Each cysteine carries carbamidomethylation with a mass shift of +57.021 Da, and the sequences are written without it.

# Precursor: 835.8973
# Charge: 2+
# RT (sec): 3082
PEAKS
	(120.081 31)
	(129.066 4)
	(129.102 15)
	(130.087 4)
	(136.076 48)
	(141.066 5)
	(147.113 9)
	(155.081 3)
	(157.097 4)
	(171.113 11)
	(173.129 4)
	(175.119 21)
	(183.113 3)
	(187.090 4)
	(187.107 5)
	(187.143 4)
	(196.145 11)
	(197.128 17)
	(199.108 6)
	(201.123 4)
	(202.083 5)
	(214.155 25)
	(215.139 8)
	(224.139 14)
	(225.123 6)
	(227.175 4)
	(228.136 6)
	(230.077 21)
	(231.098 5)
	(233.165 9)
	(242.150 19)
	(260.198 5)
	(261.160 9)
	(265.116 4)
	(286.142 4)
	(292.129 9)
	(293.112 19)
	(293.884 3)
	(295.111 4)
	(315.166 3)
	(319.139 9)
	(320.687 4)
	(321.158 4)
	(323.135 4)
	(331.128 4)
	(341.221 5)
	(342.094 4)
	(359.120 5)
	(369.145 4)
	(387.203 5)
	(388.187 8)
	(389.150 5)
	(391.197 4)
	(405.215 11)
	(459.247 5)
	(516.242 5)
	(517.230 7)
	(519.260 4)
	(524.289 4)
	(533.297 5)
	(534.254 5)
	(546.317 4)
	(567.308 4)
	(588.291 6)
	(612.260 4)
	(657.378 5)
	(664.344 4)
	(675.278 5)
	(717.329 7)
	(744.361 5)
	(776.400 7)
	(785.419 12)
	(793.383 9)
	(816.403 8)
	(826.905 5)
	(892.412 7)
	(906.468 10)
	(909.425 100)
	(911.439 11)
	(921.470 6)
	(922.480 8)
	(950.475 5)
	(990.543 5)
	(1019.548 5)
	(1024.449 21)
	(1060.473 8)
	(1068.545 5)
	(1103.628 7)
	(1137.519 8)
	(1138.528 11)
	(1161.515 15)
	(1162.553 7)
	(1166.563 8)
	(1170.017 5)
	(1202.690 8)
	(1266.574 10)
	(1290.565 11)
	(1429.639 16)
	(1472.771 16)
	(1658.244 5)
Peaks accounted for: y1 (175.119), y4 (612.260), y7 (909.425), y8 (1024.449), y9 (1137.519), y10 (1266.574), y11 (1429.639), b2 (242.150), b3 (405.215), b4 (534.254), y2-NH3 (321.158), y7-NH3 (892.412), b2-H2O (224.139), b2-NH3 (225.123), b3-H2O (387.203), b3-NH3 (388.187), b4-H2O (516.242), b4-NH3 (517.230), b6-H2O (744.361), a2 (214.155), internal SLN (315.166), Imm-Y (136.076), y9 13C (1138.528)
ID: QLYELDPSLNCYR (0.99)
Modifications: only the fixed ones; Theoretical neutral mass: 1669.7770 Da; Error: +1.8 ppm; Intensity explained: 40%; Bond coverage: 7 of 12; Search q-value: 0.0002; Measured neutral mass: 1669.780 Da; Residues the ladder does not order: Q1-L2, P7-L9, N10-Y12
Probably co-isolated: DNEFM[Oxidation]TADNYETEDVEEFHR/3 at m/z 836.34, with b2 (230.077), b3 (359.120), y3 (459.247), y4 (588.291), y5 (717.329), y6 (816.403), y8 (1060.473), y9 (1161.515), y10 (1290.565)

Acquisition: Cleaved with trypsin. The experiment used HCD for fragmentation.